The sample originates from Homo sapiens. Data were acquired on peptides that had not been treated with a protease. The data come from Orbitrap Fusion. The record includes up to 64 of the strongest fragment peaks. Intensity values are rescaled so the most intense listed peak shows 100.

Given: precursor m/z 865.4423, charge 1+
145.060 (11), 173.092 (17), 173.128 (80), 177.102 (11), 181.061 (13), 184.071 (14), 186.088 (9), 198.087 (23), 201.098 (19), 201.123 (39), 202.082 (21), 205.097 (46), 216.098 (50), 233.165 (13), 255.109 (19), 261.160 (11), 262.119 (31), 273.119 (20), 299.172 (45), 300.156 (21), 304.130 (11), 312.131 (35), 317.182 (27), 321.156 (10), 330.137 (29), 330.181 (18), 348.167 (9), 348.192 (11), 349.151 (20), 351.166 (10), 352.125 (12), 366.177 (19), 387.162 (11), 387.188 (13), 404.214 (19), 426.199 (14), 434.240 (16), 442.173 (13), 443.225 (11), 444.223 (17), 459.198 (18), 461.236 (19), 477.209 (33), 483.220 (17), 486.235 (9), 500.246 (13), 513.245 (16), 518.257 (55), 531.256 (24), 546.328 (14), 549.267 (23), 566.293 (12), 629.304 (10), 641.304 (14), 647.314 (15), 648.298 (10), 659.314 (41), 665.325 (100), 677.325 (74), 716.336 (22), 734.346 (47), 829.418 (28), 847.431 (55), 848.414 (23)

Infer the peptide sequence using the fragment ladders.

The 1+ precursor at m/z 865.4423 corresponds to a neutral mass of 864.435 Da.

y series, reading in from the C-terminus, initial value water plus a proton (19.018):
y(n) 317.182: +298.164 = an unassigned stretch
y(n) 404.214: +87.032 = S
y(n) 461.236: +57.022 = G
y(n) 518.257: +57.021 = G
y(n) 665.325: +147.068 = F
Step from the final y ion to the whole peptide (MH+): 200.12 = maybe L/I + S, or T + V; order not shown

From the N-terminus, the b series, with one proton (1.007) as its origin:
b2 201.123: +200.116 = maybe L/I + S, or T + V; order not shown
b3 348.192: +147.069 = F
b(n) 549.267: +201.075 = maybe N + S; order not shown
b(n) 677.325: +128.058 = Q
b(n) 734.346: +57.021 = G
Interval from the last b ion to the full peptide (MH+ less H2O): 113.09 = L/I

Putting the steps together: [200.116 Da]FGGSQGL. This is not a full sequence. L = Leu or Ile.

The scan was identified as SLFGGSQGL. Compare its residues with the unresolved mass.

Gap 200.116 -> SL (200.116)
Its calculated mass is 864.434 Da, and the precursor gives 864.435.

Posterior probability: 0.99
Ion assignments:
* 145.060 = internal GS
* 173.128 = a(2)
* 177.102 = internal FG-CO
* 184.071 = internal GGS-H2O
* 186.088 = internal QG
* 198.087 = internal SQ-H2O
* 201.123 = b(2)
* 202.082 = internal GGS
* 205.097 = internal FG
* 216.098 = internal SQ
* 233.165 = internal LF-CO
* 255.109 = internal GSQ-H2O
* 261.160 = internal LF
* 262.119 = internal FGG
* 273.119 = internal GSQ
* 299.172 = y(3)-H2O
* 317.182 = y(3)
* 348.192 = b(3)
* 349.151 = internal FGGS
* 387.188 = y(4)-NH3
* 404.214 = y(4)
* 443.225 = y(5)-H2O
* 444.223 = b(5)-H2O
* 461.236 = y(5)
* 500.246 = y(6)-H2O
* 518.257 = y(6)
* 531.256 = b(6)-H2O
* 549.267 = b(6)
* 647.314 = y(7)-H2O
* 648.298 = y(7)-NH3
* 659.314 = b(7)-H2O
* 665.325 = y(7)
* 677.325 = b(7)
* 716.336 = b(8)-H2O
* 734.346 = b(8)
* 847.431 = precursor-H2O
* 848.414 = precursor-NH3